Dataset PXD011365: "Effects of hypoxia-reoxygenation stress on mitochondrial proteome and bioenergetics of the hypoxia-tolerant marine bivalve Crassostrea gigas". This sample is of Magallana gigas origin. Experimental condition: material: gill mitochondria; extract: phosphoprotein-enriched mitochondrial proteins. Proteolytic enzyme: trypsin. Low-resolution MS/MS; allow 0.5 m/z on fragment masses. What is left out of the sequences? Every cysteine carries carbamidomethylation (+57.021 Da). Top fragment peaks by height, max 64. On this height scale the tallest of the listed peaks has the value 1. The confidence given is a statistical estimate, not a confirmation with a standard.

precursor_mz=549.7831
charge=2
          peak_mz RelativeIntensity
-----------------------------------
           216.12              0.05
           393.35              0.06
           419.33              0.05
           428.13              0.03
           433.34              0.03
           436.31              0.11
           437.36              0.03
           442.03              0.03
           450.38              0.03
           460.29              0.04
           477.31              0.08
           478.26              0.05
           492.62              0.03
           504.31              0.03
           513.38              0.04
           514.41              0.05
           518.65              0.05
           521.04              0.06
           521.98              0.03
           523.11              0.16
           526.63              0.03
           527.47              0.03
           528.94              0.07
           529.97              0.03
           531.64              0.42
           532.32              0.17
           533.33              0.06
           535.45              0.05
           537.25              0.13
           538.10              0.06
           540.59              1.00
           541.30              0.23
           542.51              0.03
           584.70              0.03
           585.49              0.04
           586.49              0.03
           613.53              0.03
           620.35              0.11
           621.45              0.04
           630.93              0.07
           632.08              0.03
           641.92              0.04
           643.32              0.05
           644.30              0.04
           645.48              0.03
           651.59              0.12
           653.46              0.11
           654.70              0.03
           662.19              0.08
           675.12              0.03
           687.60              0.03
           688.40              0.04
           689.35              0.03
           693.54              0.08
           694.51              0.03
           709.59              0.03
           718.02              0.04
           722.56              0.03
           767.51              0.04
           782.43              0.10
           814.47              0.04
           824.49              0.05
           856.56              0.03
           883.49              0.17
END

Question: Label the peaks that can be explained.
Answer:
b2 216.12
y3 393.35
b4-H2O 428.13
precursor-H2O++ 540.59
y5 653.46
b6-H2O 688.40
y6 782.43
y7 883.49

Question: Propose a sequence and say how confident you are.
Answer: NTTELFFAR (confident, 99%)

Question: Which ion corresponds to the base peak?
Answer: m/z 540.59 is labelled precursor-H2O++, which refers to the whole peptide after loss of water.

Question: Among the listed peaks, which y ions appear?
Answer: y3, y5, y6 and y7.

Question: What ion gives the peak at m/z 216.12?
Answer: The peak at m/z 216.12 belongs to b2, i.e. the first 2 residues (NT), charge 1+.

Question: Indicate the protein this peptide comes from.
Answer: Tetraspanin (A0A8W8KQF7), residues 63 to 71.